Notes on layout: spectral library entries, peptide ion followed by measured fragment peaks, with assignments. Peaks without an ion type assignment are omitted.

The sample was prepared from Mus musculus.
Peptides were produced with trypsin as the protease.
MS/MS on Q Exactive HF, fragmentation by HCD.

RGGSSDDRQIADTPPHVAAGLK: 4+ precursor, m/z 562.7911
[
110.072 16 = imm(H)
129.102 26 = y1-H2O
130.086 20 = y1-NH3
147.113 31 = y1
171.113 7 = int VA
199.107 4 = int TP
260.197 4 = y2
317.219 4 = y3
348.212 6 = y7++
388.254 6 = y4
396.739 12 = y8++
416.189 5 = b8++
445.266 24 = y9++
453.880 5 = b13+++
459.292 17 = y5
480.221 9 = b9++
495.793 11 = y10++
533.283 4 = int PHVAAG
536.760 10 = b10++
558.361 19 = y6
558.528 4 = p-NH3++++
560.241 31 = b6
572.277 10 = b11++
597.293 7 = b17+++
597.627 10 = b17+++ iso1
620.792 4 = b12-H2O++
620.968 12 = b18+++
629.791 100 = b12++
644.646 3 = b19+++
663.659 9 = b20+++
671.310 25 = b13-H2O++
675.269 6 = b7
680.315 83 = b13++
695.424 16 = y7
792.475 31 = y8
845.899 5 = b16++
889.519 5 = y9
]
Probability correct: 0.99